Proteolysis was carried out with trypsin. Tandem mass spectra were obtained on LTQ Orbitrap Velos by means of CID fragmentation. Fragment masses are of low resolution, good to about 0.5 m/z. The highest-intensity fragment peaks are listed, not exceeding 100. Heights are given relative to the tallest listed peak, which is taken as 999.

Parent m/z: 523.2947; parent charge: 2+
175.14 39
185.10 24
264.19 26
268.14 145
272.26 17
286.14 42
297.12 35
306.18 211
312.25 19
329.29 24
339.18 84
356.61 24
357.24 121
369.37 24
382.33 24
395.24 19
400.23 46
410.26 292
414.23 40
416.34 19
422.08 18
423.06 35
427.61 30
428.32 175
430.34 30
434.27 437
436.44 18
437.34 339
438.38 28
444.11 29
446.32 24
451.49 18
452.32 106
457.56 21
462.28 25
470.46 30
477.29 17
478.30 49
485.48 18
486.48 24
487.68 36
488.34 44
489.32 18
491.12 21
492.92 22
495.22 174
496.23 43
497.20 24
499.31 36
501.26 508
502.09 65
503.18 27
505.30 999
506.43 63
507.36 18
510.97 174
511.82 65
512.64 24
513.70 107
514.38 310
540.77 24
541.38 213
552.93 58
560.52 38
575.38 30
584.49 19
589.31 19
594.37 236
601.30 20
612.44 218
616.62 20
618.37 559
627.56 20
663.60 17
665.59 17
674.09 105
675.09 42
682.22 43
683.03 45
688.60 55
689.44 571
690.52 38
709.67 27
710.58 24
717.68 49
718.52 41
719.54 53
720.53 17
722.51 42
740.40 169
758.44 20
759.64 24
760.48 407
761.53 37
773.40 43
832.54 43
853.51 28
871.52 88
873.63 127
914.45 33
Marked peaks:
- 175.14: y1
- 306.18: y2
- 434.27: y3
- 505.30: y4
- 618.37: y5
- 689.44: y6
- 760.48: y7
- 873.63: y8
- 437.34: y8^2
- 286.14: b3
- 357.24: b4
- 428.32: b5
- 541.38: b6
- 612.44: b7
- 740.40: b8
- 871.52: b9
- 268.14: b3-H2O
- 339.18: b4-H2O
- 410.26: b5-H2O
- 594.37: b7-H2O
- 722.51: b8-H2O
- 853.51: b9-H2O
- 329.29: a4
- 514.38: precursor-H2O^2
- 506.43: y4 M+1
- 690.52: y6 M+1
- 761.53: y7 M+1
First choice: ATIAALAQMR
Assignment confidence: almost certain, 99%
Could also be: none close
Chemical formula: C44H80N14O13S; Precursor mass error: -0.1 ppm; Matched intensity: 65%; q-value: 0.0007; Order not fixed by the main ion series: A1-T2